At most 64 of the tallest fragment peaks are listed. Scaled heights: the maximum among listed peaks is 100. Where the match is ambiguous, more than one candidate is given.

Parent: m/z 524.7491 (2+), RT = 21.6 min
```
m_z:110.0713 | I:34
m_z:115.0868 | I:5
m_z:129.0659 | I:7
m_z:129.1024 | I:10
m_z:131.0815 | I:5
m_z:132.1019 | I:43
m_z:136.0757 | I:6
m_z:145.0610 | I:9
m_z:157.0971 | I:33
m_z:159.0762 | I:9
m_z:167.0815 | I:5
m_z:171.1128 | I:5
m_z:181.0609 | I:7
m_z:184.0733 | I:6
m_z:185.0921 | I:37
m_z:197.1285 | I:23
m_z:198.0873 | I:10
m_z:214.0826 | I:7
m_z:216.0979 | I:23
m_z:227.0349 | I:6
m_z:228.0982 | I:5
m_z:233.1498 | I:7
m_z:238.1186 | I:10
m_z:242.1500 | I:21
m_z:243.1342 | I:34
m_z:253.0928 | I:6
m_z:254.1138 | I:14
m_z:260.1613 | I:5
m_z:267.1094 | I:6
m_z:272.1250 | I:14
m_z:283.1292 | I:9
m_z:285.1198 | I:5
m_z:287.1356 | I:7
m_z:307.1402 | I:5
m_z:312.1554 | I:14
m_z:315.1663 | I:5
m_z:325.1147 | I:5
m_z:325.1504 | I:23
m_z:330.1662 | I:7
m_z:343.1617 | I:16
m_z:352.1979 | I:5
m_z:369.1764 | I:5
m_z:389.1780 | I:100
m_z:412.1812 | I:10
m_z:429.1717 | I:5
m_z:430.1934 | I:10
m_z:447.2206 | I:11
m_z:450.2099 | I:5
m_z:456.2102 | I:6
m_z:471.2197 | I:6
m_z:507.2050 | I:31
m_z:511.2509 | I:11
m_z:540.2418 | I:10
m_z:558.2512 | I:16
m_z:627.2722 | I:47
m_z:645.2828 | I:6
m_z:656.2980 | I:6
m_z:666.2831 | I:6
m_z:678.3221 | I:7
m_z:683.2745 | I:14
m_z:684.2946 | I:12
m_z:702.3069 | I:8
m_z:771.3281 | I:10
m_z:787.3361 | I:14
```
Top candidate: SPSASQSGSQL - 99%
Modifications: none; Error: +0.4 ppm; Intensity explained: 52%; Backbone bonds with an ion: 9 of 10; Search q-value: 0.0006; Source protein: LIM domain only protein 7 (LMO7, Q8WWI1)
Ions assigned: 131.0815 = internal-SA-CO | 132.1019 = y(1) | 145.0610 = internal-SG | 157.0971 = a(2) | 159.0762 = internal-SA | 167.0815 = b(2)-H2O | 185.0921 = b(2) | 198.0873 = internal-SQ-H2O | 216.0979 = internal-SQ | 242.1500 = y(2)-H2O | 243.1342 = y(2)-NH3 | 254.1138 = b(3)-H2O | 260.1613 = y(2) | 272.1250 = b(3) | 287.1356 = internal-ASQ | 315.1663 = a(4) | 325.1504 = b(4)-H2O | 330.1662 = y(3)-NH3 | 343.1617 = b(4) | 412.1812 = b(5)-H2O | 430.1934 = b(5) | 471.2197 = internal-PSASQ | 540.2418 = b(6)-H2O | 558.2512 = b(6) | 627.2722 = b(7)-H2O | 645.2828 = b(7) | 684.2946 = b(8)-H2O | 702.3069 = b(8) | 771.3281 = b(9)-H2O

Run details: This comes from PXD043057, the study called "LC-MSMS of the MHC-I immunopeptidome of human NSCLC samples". The material is from Homo sapiens. The sample: material: lung tumor tissue; clinical group: non-small cell lung carcinoma; extract: MHC class I immunoprecipitation (W6/32), eluted peptides. The spectra come from peptides that were not subjected to protease digestion. Instrument = orbitrap.